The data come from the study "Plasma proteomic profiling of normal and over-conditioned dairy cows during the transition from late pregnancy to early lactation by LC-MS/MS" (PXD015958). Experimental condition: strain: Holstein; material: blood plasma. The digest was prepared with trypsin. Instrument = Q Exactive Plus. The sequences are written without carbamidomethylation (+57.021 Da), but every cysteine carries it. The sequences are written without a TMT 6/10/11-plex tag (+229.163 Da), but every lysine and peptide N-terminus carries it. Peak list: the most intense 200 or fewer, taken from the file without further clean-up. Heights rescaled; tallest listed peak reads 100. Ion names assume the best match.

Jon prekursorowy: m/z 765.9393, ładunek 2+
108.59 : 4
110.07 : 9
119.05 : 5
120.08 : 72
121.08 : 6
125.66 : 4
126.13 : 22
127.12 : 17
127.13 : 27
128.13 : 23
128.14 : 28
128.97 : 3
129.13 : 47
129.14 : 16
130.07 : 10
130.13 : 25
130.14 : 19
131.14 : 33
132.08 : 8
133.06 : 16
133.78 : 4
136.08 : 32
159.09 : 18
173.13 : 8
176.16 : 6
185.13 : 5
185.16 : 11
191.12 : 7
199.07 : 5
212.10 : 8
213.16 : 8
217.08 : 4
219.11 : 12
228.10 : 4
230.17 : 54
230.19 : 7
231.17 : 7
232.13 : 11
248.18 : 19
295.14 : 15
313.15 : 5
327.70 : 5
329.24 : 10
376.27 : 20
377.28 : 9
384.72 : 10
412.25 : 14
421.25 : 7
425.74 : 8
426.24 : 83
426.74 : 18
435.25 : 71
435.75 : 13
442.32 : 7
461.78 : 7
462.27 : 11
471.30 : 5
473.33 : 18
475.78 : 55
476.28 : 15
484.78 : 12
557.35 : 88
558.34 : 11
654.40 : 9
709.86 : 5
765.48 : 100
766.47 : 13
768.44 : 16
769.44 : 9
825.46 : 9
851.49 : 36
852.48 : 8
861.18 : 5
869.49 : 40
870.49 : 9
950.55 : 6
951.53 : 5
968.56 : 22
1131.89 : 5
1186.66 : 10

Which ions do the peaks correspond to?
133.06: y1 +N, 232.13: y2 +V, 329.24: b1 +V, 442.32: b2 +L, 557.35: b3 +D, 654.40: b4 +P, 768.44: b5 +N, 869.49: b6 +T, 968.56: b7 +V, 1186.66: b9 +FA, 851.49: b6-H2O, 950.55: b7-H2O, 951.53: b7-NH3, 120.08: imm. F, 230.17: tag ion, 126.13: reporter, 127.12: reporter, 127.13: reporter, 128.13: reporter, 128.14: reporter, 129.13: reporter, 129.14: reporter, 130.13: reporter, 130.14: reporter, 131.14: reporter, 121.08: imm. F 13C, 231.17: tag ion 13C, 769.44: b5 13C, 870.49: b6 13C

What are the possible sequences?
VLDPNTVFALVN, probability 99%

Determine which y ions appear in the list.
y1 and y2.

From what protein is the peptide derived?
Alpha-1-antiproteinase (SERPINA1, P34955), residues 197 to 208.

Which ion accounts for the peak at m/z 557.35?
That peak, m/z 557.35, is b3: the first 3 residues (VLD), charge 1+.

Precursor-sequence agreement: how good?
Compared with the calculated m/z (765.9401), the error amounts to -1.0 ppm.